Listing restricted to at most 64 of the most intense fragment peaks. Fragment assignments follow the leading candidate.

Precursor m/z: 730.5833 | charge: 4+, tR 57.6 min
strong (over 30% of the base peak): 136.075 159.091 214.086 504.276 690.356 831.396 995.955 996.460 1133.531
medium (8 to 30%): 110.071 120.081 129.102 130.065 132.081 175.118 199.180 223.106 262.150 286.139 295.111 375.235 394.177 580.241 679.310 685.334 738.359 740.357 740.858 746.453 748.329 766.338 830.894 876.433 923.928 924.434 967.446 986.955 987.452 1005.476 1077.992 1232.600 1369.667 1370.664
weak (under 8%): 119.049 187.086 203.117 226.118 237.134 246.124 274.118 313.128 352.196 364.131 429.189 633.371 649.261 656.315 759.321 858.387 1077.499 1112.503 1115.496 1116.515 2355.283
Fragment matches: 110.07 [imm(H)]; 120.08 [imm(F)]; 136.08 [imm(Y)]; 159.09 [imm(W)]; 175.12 [y(1)]; 237.13 [int HV]; 246.12 [int SW-CO]; 262.15 [y(2)]; 274.12 [int SW]; 286.14 [int VGE]; 295.11 [b(2)]; 375.24 [y(3)]; 394.18 [b(3)]; 429.19 [int YQH]; 504.28 [y(4)]; 580.24 [b(5)]; 679.31 [b(6)]; 685.33 [y(10)++]; 690.36 [y(5)]; 740.36 [y(11)-H2O++]; 740.86 [y(11)-NH3++]; 748.33 [b(7)-H2O]; 766.34 [b(7)]; 830.89 [y(12)++]; 831.40 [y(12)++ isotope]; 876.43 [y(6)]; 923.93 [y(13)++]; 924.43 [y(13)++ isotope]; 967.45 [y(14)++]; 986.96 [y(15)-H2O++]; 995.96 [y(15)++]; 996.46 [y(15)++ isotope]; 1005.48 [y(7)]; 1077.50 [y(16)++]; 1077.99 [y(16)++ isotope]; 1112.50 [y(17)-NH3++]; 1115.50 [b(18)++]; 1116.52 [y(8)-NH3]; 1133.53 [y(8)]; 1232.60 [y(9)]; 1369.67 [y(10)]; 1370.66 [y(10) isotope]
Peptide call: FM[Oxidation]VGEVSYGSWYQHVQEWWELSR
ID confidence: confident
Theoretical neutral mass: 2918.3122 Da
Error: -2.8 ppm
Protein match: Sulfotransferase 1A1 (SULT1A1, P50225)
Location: 162-184
Taxon: Homo sapiens
Stretches of unproven order: F1-M2, G4-E5, Y12-Q13

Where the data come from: The sample was prepared from Homo sapiens. The peptides result from digestion with trypsin. The experiment used HCD for fragmentation.